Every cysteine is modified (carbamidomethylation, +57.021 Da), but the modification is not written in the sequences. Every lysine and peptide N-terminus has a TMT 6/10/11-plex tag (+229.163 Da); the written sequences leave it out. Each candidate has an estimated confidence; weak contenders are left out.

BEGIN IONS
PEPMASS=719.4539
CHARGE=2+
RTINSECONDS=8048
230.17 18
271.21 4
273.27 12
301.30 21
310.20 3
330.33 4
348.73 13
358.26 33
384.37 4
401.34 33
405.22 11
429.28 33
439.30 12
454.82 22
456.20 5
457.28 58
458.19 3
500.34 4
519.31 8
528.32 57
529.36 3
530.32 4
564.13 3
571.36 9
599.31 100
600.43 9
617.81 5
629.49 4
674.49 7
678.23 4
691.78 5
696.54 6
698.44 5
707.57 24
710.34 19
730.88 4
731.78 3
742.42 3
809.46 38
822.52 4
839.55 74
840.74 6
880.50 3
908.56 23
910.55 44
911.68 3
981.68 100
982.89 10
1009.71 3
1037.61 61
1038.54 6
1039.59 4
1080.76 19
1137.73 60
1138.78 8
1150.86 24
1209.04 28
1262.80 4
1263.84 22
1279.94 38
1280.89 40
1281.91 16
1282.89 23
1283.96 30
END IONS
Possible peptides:
  AGVAAPLVELLR (prob. 99%)
Monoisotopic mass: 1436.8918 Da
Precursor error: +1.0 ppm
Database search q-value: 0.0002
Ions assigned: 401.34 y3 +LLR, 530.32 y4 +E, 629.49 y5 +V, 742.42 y6 +L, 839.55 y7 +P, 910.55 y8 +A, 981.68 y9 +A, 1080.76 y10 +V, 1137.73 y11 +G, 301.30 b1 +A, 358.26 b2 +G, 457.28 b3 +V, 528.32 b4 +A, 599.31 b5 +A, 696.54 b6 +P, 809.46 b7 +L, 908.56 b8 +V, 1037.61 b9 +E, 1150.86 b10 +L, 1263.84 b11 +L, 271.21 y2-NH3, 384.37 y3-NH3, 822.52 y7-NH3, 439.30 b3-H2O, 273.27 a1, 330.33 a2, 429.28 a3, 500.34 a4, 571.36 a5, 1009.71 a9, 710.34 precursor-H2O^2, 458.19 b3 isotope, 529.36 b4 isotope, 600.43 b5 isotope, 840.74 y7 isotope, 911.68 y8 isotope, 1038.54 b9 isotope, 1138.78 y11 isotope

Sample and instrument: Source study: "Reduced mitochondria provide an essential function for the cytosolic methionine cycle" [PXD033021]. Sampled organism(s): Paratrimastix pyriformis. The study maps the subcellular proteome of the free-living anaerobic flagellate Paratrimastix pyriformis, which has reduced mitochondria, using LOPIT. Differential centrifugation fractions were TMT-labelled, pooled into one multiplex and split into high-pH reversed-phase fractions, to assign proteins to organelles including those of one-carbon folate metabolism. Conditions of this sample: material: cells; tmt channels: differential centrifugation subcellular fractions (LOPIT). The peptides result from digestion with trypsin. The instrument in this experiment was Orbitrap Fusion; ions were fragmented by CID. The fragment scans are low resolution (about ±0.5 m/z).